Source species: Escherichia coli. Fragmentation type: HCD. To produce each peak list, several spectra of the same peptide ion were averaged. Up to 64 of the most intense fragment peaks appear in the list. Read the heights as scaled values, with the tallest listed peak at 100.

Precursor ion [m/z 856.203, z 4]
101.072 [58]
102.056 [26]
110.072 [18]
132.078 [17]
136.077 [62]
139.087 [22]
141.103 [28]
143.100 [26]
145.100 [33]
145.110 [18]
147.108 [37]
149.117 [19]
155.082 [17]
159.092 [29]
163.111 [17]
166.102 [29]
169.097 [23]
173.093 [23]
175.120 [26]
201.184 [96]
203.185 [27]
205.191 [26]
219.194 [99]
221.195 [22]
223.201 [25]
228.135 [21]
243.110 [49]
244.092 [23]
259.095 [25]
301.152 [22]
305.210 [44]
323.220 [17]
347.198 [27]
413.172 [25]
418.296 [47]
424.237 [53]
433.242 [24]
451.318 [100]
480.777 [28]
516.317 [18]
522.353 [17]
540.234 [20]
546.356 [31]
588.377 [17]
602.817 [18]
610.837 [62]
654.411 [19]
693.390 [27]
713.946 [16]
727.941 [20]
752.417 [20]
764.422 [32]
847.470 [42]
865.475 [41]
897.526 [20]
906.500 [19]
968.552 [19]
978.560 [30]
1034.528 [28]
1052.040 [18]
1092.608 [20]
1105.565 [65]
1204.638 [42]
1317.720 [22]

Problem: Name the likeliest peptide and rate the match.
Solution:
#1 [iTRAQ8plex]-LGAM[Oxidation]ATINQVIDQETAQLVAEEMGHK[iTRAQ8plex]	0.99

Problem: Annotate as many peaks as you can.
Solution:
- y1+, 451.318
- y7+, 1105.565
- imm(Q), 101.072
- b1+, 418.296
- cleaved tag, 305.210
- b6-H2O+, 847.470
- y8+, 1204.638
- b6+, 865.475
- b5+, 764.422
- b3+, 546.356
- b7+, 978.560
- y6+, 1034.528
- b4+, 693.390
- imm(E), 102.056
- y9+, 1317.720
- TAQ internal, 301.152
- b8+, 1092.608
- y16++, 1052.040
- imm(H), 110.072
- y8++, 602.817
- y2+, 588.377

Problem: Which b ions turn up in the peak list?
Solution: b1, b3, b4, b5, b6, b7 and b8.

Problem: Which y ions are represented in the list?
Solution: y1, y2, y6, y7, y8, y9 and y16.

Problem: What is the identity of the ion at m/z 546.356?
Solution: The ion observed at m/z 546.356 is b3+. It represents the first 3 residues (LGA), charge 1+.